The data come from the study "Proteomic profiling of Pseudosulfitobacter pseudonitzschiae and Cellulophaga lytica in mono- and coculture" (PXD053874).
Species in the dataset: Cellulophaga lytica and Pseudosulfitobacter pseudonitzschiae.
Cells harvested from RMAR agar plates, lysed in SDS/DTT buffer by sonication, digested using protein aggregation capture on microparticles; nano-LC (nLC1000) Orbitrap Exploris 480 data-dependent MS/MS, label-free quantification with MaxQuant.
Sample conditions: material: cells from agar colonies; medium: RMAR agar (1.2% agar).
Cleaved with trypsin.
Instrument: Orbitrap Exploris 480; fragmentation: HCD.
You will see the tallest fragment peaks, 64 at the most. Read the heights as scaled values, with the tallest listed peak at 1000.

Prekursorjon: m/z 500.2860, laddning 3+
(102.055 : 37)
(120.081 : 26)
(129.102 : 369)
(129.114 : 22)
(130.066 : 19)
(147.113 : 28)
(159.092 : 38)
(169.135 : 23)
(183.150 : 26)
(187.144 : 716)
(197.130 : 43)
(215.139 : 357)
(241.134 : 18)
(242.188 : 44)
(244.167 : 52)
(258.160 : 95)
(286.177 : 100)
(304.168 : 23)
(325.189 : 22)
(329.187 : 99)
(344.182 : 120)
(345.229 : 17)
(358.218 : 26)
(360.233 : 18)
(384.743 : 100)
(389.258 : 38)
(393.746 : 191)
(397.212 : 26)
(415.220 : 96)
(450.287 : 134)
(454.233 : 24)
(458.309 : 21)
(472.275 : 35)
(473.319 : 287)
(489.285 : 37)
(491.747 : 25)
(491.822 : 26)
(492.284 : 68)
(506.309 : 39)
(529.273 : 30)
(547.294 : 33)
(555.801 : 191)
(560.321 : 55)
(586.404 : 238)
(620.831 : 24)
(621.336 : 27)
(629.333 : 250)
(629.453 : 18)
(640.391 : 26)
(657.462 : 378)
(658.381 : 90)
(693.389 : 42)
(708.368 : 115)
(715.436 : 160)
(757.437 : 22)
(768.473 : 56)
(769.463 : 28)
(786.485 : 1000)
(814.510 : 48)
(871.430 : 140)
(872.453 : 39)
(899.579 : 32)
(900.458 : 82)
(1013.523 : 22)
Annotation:
m/z 147.113: y(1)
m/z 360.233: y(3)
m/z 489.285: y(4)
m/z 560.321: y(5)
m/z 329.187: y(6)++
m/z 900.458: y(8)
m/z 1013.523: y(9)
m/z 555.801: y(10)++
m/z 629.333: y(11)++
m/z 693.389: y(12)++
m/z 242.188: b(2)
m/z 389.258: b(3)
m/z 129.102: y(1)-H2O
m/z 547.294: y(10)-NH3++
m/z 620.831: y(11)-NH3++
m/z 102.055: imm E
m/z 120.081: imm F
m/z 129.114: imm R
m/z 621.336: y(11)-NH3++ 13C
Peptide: IKFPINEPAEGRK
How sure: 90%
Runners-up: -
Elemental formula: C68H111N19O19
Calculated mass: 1497.8304 Da
Share of listed intensity explained: 22%
Source protein: 4-hydroxyphenylpyruvate dioxygenase (Celly_1077, F0REV1)
Measured neutral mass: 1497.836 Da
Order not fixed by the main ion series: N6-E7, G11-R12
Another precursor seems to contribute: TLEALGLRK/2 at m/z 500.81, with b(2) 215.139, b(3) 344.182, b(4) 415.220, y(4) 473.319, y(5) 586.404, y(7) 786.485